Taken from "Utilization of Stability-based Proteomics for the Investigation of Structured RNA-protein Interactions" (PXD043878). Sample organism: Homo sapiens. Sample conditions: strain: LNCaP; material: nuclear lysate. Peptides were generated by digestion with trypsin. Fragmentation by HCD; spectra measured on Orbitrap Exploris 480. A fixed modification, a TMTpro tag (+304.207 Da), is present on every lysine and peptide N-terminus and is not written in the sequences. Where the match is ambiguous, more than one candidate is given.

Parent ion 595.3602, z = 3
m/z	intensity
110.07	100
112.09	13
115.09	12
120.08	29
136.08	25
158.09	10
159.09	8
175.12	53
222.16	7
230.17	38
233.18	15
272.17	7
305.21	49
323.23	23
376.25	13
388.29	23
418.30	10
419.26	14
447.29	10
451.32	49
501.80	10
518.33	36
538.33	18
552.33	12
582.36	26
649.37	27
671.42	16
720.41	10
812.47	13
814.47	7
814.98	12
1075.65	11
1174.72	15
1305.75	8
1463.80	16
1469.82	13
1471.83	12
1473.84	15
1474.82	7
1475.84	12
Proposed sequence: IRNISNTVMK
Chance of being right: 99%
Mods: only the fixed ones | Chemical formula: C65[13C]14H140N18[15N]4O21S | Share of listed intensity explained: 23% | Bond coverage: 5 of 9 | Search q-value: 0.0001 | Measured neutral mass: 1783.059 Da | Stretches of unproven order: R2-N6
Annotation:
y1: 451.32
whole tag: 305.21
y2: 582.36
b3-NH3: 671.42
Imm-R-NH3: 112.09
b7(2+): 552.33
b6(2+): 501.80
b1: 418.30